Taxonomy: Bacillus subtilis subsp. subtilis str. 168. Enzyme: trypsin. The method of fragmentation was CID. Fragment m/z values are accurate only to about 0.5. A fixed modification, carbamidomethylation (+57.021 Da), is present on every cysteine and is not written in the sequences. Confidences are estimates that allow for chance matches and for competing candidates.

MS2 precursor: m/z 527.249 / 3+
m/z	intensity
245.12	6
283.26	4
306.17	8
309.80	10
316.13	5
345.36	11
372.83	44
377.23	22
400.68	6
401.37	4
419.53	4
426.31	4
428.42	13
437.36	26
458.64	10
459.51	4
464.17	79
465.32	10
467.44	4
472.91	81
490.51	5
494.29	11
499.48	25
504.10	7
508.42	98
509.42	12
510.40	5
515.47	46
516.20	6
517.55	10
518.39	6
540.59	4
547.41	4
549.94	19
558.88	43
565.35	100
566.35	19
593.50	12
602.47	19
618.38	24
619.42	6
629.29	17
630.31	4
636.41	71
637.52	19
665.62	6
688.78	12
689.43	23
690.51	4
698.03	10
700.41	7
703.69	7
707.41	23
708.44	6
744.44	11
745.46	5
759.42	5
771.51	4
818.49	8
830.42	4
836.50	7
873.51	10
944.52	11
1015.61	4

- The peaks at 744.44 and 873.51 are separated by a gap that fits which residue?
  Peak-to-peak difference 129.07; matches glutamate (E), residue mass 129.04.

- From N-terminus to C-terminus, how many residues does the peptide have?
  It contains 15 residues.

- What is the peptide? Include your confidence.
  1) GKKDEADEAATSAMR (0.99)

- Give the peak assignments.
  306.17 [y2+] | 377.23 [y3+] | 464.17 [y4+] | 565.35 [y5+] | 283.26 [y5++] | 636.41 [y6+] | 707.41 [y7+] | 836.50 [y8+] | 698.03 [y13++] | 744.44 [b7+] | 372.83 [b7++] | 873.51 [b8+] | 437.36 [b8++] | 944.52 [b9+] | 472.91 [b9++] | 1015.61 [b10+] | 508.42 [b10++] | 558.88 [b11++] | 602.47 [b12++] | 547.41 [y5-H2O+] | 618.38 [y6-H2O+] | 345.36 [y7-H2O++] | 428.42 [b8-H2O++] | 499.48 [b10-H2O++] | 549.94 [b11-H2O++] | 593.50 [b12-H2O++] | 465.32 [y4+ iso1] | 566.35 [y5+ iso1] | 637.52 [y6+ iso1] | 708.44 [y7+ iso1] | 745.46 [b7+ iso1]

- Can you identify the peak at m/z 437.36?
  m/z 437.36 corresponds to b8++, i.e. the first 8 residues (GKKDEADE), charge 2+.

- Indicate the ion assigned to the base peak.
  For m/z 565.35, the assignment is y5+: the last 5 residues (TSAMR), charge 1+.

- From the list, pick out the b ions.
  b7, b8, b9, b10, b11 and b12.